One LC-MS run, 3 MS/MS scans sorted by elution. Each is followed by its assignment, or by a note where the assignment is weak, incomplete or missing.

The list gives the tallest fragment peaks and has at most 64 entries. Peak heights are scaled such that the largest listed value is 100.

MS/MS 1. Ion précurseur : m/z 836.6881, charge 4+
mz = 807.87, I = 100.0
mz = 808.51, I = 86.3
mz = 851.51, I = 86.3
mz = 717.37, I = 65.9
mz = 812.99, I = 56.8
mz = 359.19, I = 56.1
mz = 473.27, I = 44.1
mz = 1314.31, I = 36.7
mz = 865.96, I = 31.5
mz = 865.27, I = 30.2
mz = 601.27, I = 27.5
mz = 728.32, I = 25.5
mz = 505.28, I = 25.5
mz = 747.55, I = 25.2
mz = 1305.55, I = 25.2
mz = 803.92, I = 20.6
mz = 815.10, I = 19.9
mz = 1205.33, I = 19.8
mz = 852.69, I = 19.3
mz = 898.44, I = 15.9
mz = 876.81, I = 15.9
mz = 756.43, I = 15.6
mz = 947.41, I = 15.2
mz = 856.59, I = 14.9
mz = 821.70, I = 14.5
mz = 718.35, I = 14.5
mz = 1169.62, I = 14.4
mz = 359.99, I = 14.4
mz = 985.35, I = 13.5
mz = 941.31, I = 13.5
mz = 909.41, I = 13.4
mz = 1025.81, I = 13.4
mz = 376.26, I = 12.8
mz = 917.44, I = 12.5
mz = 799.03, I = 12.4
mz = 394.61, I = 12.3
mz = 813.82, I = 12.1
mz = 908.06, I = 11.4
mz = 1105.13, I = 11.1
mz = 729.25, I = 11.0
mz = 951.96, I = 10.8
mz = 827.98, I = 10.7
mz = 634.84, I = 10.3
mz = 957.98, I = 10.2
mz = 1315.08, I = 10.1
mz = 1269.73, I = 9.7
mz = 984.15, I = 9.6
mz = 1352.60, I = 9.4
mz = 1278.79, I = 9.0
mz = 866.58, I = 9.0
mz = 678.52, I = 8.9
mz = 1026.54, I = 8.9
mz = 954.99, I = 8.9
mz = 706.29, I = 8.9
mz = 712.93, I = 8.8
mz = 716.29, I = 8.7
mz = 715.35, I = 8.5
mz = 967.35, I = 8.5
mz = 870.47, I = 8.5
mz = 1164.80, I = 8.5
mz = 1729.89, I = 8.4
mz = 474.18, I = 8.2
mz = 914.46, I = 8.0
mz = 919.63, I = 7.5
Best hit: YTLPPGVDPTQVSSSLSPEGTLTVEAPM(ox)PK(tmt) (tentative); alternatively YTLPPGVDPTQVSSSLSPEGTLTVEAP(ox)MPK(tmt) (speculative)
The fragments leave the site open.
Ion assignments (best match):
mz = 807.87, I = 100.0, annotation = y13++
mz = 808.51, I = 86.3, annotation = ?
mz = 851.51, I = 86.3, annotation = y14++
mz = 717.37, I = 65.9, annotation = y4+
mz = 812.99, I = 56.8, annotation = b16-H2O++
mz = 359.19, I = 56.1, annotation = y4++ or y1-NH3+
mz = 473.27, I = 44.1, annotation = y2+
mz = 1314.31, I = 36.7, annotation = b26++
mz = 865.96, I = 31.5, annotation = ?
mz = 865.27, I = 30.2, annotation = b17++
mz = 601.27, I = 27.5, annotation = a6+
mz = 728.32, I = 25.5, annotation = b7+
mz = 505.28, I = 25.5, annotation = ?
mz = 747.55, I = 25.2, annotation = ?
mz = 1305.55, I = 25.2, annotation = ?
mz = 803.92, I = 20.6, annotation = ?
mz = 815.10, I = 19.9, annotation = ?
mz = 1205.33, I = 19.8, annotation = b24-H2O++
mz = 852.69, I = 19.3, annotation = ?
mz = 898.44, I = 15.9, annotation = ?
mz = 876.81, I = 15.9, annotation = ?
mz = 756.43, I = 15.6, annotation = b15-H2O++
mz = 947.41, I = 15.2, annotation = ?
mz = 856.59, I = 14.9, annotation = b17-H2O++
mz = 821.70, I = 14.5, annotation = ?
mz = 718.35, I = 14.5, annotation = y4+ M+1
mz = 1169.62, I = 14.4, annotation = b11+
mz = 359.99, I = 14.4, annotation = ?
mz = 985.35, I = 13.5, annotation = ?
mz = 941.31, I = 13.5, annotation = ?
mz = 909.41, I = 13.4, annotation = ?
mz = 1025.81, I = 13.4, annotation = ?
mz = 376.26, I = 12.8, annotation = y1+
mz = 917.44, I = 12.5, annotation = y6+
mz = 799.03, I = 12.4, annotation = ?
mz = 394.61, I = 12.3, annotation = ?
mz = 813.82, I = 12.1, annotation = ?
mz = 908.06, I = 11.4, annotation = y15++
mz = 1105.13, I = 11.1, annotation = b22-H2O++
mz = 729.25, I = 11.0, annotation = b7+ M+1
mz = 951.96, I = 10.8, annotation = y16++
mz = 827.98, I = 10.7, annotation = ?
mz = 634.84, I = 10.3, annotation = ?
mz = 957.98, I = 10.2, annotation = ?
mz = 1315.08, I = 10.1, annotation = ?
mz = 1269.73, I = 9.7, annotation = b25-H2O++
mz = 984.15, I = 9.6, annotation = ?
mz = 1352.60, I = 9.4, annotation = ?
mz = 1278.79, I = 9.0, annotation = b25++
mz = 866.58, I = 9.0, annotation = ?
mz = 678.52, I = 8.9, annotation = ?
mz = 1026.54, I = 8.9, annotation = ?
mz = 954.99, I = 8.9, annotation = ?
mz = 706.29, I = 8.9, annotation = ?
mz = 712.93, I = 8.8, annotation = ?
mz = 716.29, I = 8.7, annotation = ?
mz = 715.35, I = 8.5, annotation = ?
mz = 967.35, I = 8.5, annotation = ?
mz = 870.47, I = 8.5, annotation = ?
mz = 1164.80, I = 8.5, annotation = b23++
mz = 1729.89, I = 8.4, annotation = b17+
mz = 474.18, I = 8.2, annotation = y2+ M+1
mz = 914.46, I = 8.0, annotation = b18++
mz = 919.63, I = 7.5, annotation = ?

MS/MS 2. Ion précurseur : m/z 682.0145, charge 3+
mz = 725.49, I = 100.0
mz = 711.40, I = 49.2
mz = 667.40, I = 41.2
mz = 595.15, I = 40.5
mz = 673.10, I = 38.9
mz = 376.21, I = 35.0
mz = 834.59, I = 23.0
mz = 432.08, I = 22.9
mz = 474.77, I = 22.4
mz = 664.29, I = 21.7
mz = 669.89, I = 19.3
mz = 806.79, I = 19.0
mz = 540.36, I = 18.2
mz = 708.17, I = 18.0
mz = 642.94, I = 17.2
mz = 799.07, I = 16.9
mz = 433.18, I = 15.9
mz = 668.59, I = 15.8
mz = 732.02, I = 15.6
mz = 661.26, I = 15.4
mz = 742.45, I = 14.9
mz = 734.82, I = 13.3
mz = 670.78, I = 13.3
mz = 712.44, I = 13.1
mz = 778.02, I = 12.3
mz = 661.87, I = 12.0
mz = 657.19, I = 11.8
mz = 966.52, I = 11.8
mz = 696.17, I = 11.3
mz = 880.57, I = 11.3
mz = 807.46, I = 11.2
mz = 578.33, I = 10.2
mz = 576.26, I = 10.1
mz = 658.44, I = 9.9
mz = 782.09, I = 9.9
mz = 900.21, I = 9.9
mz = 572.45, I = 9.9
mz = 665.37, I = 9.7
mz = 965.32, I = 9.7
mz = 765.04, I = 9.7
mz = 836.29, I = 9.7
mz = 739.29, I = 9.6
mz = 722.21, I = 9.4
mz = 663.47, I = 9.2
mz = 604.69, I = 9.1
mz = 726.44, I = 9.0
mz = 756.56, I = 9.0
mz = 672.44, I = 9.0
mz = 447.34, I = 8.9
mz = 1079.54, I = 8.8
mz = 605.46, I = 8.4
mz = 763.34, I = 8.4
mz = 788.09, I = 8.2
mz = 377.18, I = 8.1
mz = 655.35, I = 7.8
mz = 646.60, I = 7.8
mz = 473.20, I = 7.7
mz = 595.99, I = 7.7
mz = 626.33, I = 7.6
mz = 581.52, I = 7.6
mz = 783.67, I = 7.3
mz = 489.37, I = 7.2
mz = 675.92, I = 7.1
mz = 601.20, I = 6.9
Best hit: (tmt)-VPDGLPSALEQLYM(ox)EH (good)
Ion assignments:
mz = 725.49, I = 100.0, annotation = b12++
mz = 711.40, I = 49.2, annotation = b5+
mz = 667.40, I = 41.2, annotation = y11++
mz = 595.15, I = 40.5, annotation = y4+
mz = 673.10, I = 38.9, annotation = ?
mz = 376.21, I = 35.0, annotation = ?
mz = 834.59, I = 23.0, annotation = ?
mz = 432.08, I = 22.9, annotation = y3+
mz = 474.77, I = 22.4, annotation = ?
mz = 664.29, I = 21.7, annotation = ?
mz = 669.89, I = 19.3, annotation = ?
mz = 806.79, I = 19.0, annotation = b13++
mz = 540.36, I = 18.2, annotation = ?
mz = 708.17, I = 18.0, annotation = y5+
mz = 642.94, I = 17.2, annotation = ?
mz = 799.07, I = 16.9, annotation = ?
mz = 433.18, I = 15.9, annotation = ?
mz = 668.59, I = 15.8, annotation = ?
mz = 732.02, I = 15.6, annotation = ?
mz = 661.26, I = 15.4, annotation = ?
mz = 742.45, I = 14.9, annotation = ?
mz = 734.82, I = 13.3, annotation = ?
mz = 670.78, I = 13.3, annotation = ?
mz = 712.44, I = 13.1, annotation = b5+ M+1
mz = 778.02, I = 12.3, annotation = ?
mz = 661.87, I = 12.0, annotation = ?
mz = 657.19, I = 11.8, annotation = ?
mz = 966.52, I = 11.8, annotation = b8+
mz = 696.17, I = 11.3, annotation = ?
mz = 880.57, I = 11.3, annotation = b14++
mz = 807.46, I = 11.2, annotation = ?
mz = 578.33, I = 10.2, annotation = ?
mz = 576.26, I = 10.1, annotation = ?
mz = 658.44, I = 9.9, annotation = ?
mz = 782.09, I = 9.9, annotation = ?
mz = 900.21, I = 9.9, annotation = ?
mz = 572.45, I = 9.9, annotation = ?
mz = 665.37, I = 9.7, annotation = ?
mz = 965.32, I = 9.7, annotation = y7+
mz = 765.04, I = 9.7, annotation = ?
mz = 836.29, I = 9.7, annotation = y6+
mz = 739.29, I = 9.6, annotation = ?
mz = 722.21, I = 9.4, annotation = ?
mz = 663.47, I = 9.2, annotation = ?
mz = 604.69, I = 9.1, annotation = b10++
mz = 726.44, I = 9.0, annotation = ?
mz = 756.56, I = 9.0, annotation = ?
mz = 672.44, I = 9.0, annotation = ?
mz = 447.34, I = 8.9, annotation = ?
mz = 1079.54, I = 8.8, annotation = b9+
mz = 605.46, I = 8.4, annotation = ?
mz = 763.34, I = 8.4, annotation = ?
mz = 788.09, I = 8.2, annotation = ?
mz = 377.18, I = 8.1, annotation = ?
mz = 655.35, I = 7.8, annotation = ?
mz = 646.60, I = 7.8, annotation = ?
mz = 473.20, I = 7.7, annotation = ?
mz = 595.99, I = 7.7, annotation = y4+ M+1
mz = 626.33, I = 7.6, annotation = ?
mz = 581.52, I = 7.6, annotation = ?
mz = 783.67, I = 7.3, annotation = ?
mz = 489.37, I = 7.2, annotation = ?
mz = 675.92, I = 7.1, annotation = precursor-H2O+++
mz = 601.20, I = 6.9, annotation = ?

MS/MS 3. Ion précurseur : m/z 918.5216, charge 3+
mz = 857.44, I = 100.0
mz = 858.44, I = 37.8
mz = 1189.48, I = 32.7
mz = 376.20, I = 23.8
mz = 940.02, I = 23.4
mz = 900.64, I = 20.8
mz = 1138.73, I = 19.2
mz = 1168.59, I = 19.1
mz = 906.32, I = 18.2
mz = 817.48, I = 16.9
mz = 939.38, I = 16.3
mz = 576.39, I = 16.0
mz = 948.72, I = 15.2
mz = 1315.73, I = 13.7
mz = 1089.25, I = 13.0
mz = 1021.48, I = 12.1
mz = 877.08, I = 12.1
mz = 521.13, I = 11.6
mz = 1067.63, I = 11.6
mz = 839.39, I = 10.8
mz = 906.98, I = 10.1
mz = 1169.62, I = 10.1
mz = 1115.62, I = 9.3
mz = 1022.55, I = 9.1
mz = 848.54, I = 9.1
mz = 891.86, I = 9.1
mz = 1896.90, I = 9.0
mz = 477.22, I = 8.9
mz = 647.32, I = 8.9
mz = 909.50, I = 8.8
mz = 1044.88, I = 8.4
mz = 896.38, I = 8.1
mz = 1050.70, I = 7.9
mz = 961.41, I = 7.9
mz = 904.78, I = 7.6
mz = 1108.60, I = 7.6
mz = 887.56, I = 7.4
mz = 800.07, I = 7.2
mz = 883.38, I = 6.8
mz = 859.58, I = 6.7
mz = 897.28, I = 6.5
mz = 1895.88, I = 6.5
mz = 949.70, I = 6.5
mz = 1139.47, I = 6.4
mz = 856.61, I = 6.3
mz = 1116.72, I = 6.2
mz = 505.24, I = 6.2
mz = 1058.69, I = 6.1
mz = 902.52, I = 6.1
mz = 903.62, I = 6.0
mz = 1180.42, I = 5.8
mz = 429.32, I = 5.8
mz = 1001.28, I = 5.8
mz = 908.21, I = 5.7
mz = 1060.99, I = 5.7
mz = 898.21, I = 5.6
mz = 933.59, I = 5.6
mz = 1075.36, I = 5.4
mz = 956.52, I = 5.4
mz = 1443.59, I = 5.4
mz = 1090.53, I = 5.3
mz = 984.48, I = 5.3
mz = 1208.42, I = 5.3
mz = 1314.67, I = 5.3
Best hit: (tmt)-DNLGEVPLTPTEEASLPLAVTK(tmt) with an M+1 precursor (good)
Ion assignments:
mz = 857.44, I = 100.0, annotation = b6+ or y6+
mz = 858.44, I = 37.8, annotation = ?
mz = 1189.48, I = 32.7, annotation = b21++
mz = 376.20, I = 23.8, annotation = y1+
mz = 940.02, I = 23.4, annotation = ?
mz = 900.64, I = 20.8, annotation = ?
mz = 1138.73, I = 19.2, annotation = b20++ or y20-H2O++
mz = 1168.59, I = 19.1, annotation = b9+
mz = 906.32, I = 18.2, annotation = ?
mz = 817.48, I = 16.9, annotation = ?
mz = 939.38, I = 16.3, annotation = b16-H2O++ or y16-H2O++
mz = 576.39, I = 16.0, annotation = y3+
mz = 948.72, I = 15.2, annotation = y16++ or b16++
mz = 1315.73, I = 13.7, annotation = ?
mz = 1089.25, I = 13.0, annotation = b19++
mz = 1021.48, I = 12.1, annotation = ?
mz = 877.08, I = 12.1, annotation = ?
mz = 521.13, I = 11.6, annotation = ?
mz = 1067.63, I = 11.6, annotation = b8+
mz = 839.39, I = 10.8, annotation = b6-H2O+ or b14-H2O++
mz = 906.98, I = 10.1, annotation = ?
mz = 1169.62, I = 10.1, annotation = b9+ M+1
mz = 1115.62, I = 9.3, annotation = ?
mz = 1022.55, I = 9.1, annotation = ?
mz = 848.54, I = 9.1, annotation = b14++
mz = 891.86, I = 9.1, annotation = b15++
mz = 1896.90, I = 9.0, annotation = b16+ M+1
mz = 477.22, I = 8.9, annotation = y2+
mz = 647.32, I = 8.9, annotation = y4+
mz = 909.50, I = 8.8, annotation = ?
mz = 1044.88, I = 8.4, annotation = ?
mz = 896.38, I = 8.1, annotation = ?
mz = 1050.70, I = 7.9, annotation = ?
mz = 961.41, I = 7.9, annotation = ?
mz = 904.78, I = 7.6, annotation = ?
mz = 1108.60, I = 7.6, annotation = ?
mz = 887.56, I = 7.4, annotation = ?
mz = 800.07, I = 7.2, annotation = ?
mz = 883.38, I = 6.8, annotation = ?
mz = 859.58, I = 6.7, annotation = ?
mz = 897.28, I = 6.5, annotation = ?
mz = 1895.88, I = 6.5, annotation = b16+
mz = 949.70, I = 6.5, annotation = ?
mz = 1139.47, I = 6.4, annotation = ?
mz = 856.61, I = 6.3, annotation = ?
mz = 1116.72, I = 6.2, annotation = ?
mz = 505.24, I = 6.2, annotation = ?
mz = 1058.69, I = 6.1, annotation = ?
mz = 902.52, I = 6.1, annotation = ?
mz = 903.62, I = 6.0, annotation = ?
mz = 1180.42, I = 5.8, annotation = ?
mz = 429.32, I = 5.8, annotation = ?
mz = 1001.28, I = 5.8, annotation = ?
mz = 908.21, I = 5.7, annotation = ?
mz = 1060.99, I = 5.7, annotation = ?
mz = 898.21, I = 5.6, annotation = ?
mz = 933.59, I = 5.6, annotation = ?
mz = 1075.36, I = 5.4, annotation = ?
mz = 956.52, I = 5.4, annotation = ?
mz = 1443.59, I = 5.4, annotation = ?
mz = 1090.53, I = 5.3, annotation = ?
mz = 984.48, I = 5.3, annotation = ?
mz = 1208.42, I = 5.3, annotation = ?
mz = 1314.67, I = 5.3, annotation = ?

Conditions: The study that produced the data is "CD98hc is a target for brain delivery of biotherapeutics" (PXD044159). The sample was sourced from Homo sapiens. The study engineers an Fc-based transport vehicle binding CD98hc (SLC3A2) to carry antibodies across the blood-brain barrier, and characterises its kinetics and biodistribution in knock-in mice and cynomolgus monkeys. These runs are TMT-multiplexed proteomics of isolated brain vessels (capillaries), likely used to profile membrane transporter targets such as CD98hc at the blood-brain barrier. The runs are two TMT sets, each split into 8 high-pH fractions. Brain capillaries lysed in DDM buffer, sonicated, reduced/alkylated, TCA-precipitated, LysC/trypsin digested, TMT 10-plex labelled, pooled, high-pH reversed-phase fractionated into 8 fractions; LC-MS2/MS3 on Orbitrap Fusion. Enzyme: trypsin. Instrument used: Orbitrap Fusion. Fragmentation used: CID. Fragment m/z values are accurate only to about 0.5.